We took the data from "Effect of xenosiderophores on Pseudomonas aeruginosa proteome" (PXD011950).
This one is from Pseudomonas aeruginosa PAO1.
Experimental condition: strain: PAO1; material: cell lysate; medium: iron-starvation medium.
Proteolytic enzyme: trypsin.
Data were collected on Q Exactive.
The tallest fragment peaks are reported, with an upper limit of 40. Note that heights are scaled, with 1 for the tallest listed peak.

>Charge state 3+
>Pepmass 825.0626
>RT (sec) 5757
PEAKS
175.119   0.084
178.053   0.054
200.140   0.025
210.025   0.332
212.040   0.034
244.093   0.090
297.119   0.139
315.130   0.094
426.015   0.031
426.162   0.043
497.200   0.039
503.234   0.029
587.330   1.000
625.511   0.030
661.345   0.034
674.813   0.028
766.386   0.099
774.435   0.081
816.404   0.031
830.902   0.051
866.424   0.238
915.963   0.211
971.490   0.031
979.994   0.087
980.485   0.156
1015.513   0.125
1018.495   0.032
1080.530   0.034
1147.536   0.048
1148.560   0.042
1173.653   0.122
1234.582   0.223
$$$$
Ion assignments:
175.119  y1
1173.653  y9
587.330  y9^2+
766.386  y13^2+
830.902  y14^2+
866.424  y15^2+
915.963  y16^2+
979.994  y17^2+
1015.513  y18^2+
315.130  b3
971.490  y17-NH3^2+
297.119  b3-H2O
426.162  b4-H2O
497.200  b5-H2O
244.093  int(NE)
774.435  int(PRFPLY)
Candidate sequences:
1) EANEAQVAEGADDPRFPLYPQR 90%
Modifications: none; Error: -0.4 ppm; Explained intensity: 69%; Bond coverage: 9 of 21; Source protein: Probable acetolactate synthase large subunit (PA4180, Q9HWK1); Organism: Pseudomonas aeruginosa; Neutral mass: 2472.166 Da